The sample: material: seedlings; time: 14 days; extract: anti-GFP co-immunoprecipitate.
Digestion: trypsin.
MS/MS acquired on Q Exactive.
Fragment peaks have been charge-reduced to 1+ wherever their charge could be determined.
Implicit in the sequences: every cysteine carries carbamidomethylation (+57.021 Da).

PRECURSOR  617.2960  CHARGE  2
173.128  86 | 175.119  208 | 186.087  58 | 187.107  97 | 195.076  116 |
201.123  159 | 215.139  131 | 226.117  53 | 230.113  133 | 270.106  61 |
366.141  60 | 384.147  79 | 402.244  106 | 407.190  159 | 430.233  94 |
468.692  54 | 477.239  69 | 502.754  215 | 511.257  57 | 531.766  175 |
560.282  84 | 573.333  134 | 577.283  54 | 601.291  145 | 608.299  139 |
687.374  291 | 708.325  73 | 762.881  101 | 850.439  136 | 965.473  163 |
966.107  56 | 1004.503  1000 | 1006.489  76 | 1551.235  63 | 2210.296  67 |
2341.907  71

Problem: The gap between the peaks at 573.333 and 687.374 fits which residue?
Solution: Observed difference: 114.041. Matching residue: asparagine (N). Residue mass: 114.043.

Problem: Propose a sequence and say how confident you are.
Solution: GGGPDYNADVLR
Match probability: 0.99
Next best: none close

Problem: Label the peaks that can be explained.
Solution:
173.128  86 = ? | 175.119  208 = y1 | 186.087  58 = ? | 187.107  97 = ? | 195.076  116 = ? |
201.123  159 = ? | 215.139  131 = ? | 226.117  53 = ? | 230.113  133 = ? | 270.106  61 = internal-GPD |
366.141  60 = b5-H2O | 384.147  79 = b5 | 402.244  106 = ? | 407.190  159 = ? | 430.233  94 = ? |
468.692  54 = ? | 477.239  69 = ? | 502.754  215 = ? | 511.257  57 = ? | 531.766  175 = y9^2 |
560.282  84 = y10^2 | 573.333  134 = y5 | 577.283  54 = ? | 601.291  145 = ? | 608.299  139 = parent-H2O^2 |
687.374  291 = y6 | 708.325  73 = ? | 762.881  101 = ? | 850.439  136 = y7 | 965.473  163 = y8 |
966.107  56 = ? | 1004.503  1000 = ? | 1006.489  76 = ? | 1551.235  63 = ? | 2210.296  67 = ? |
2341.907  71 = ?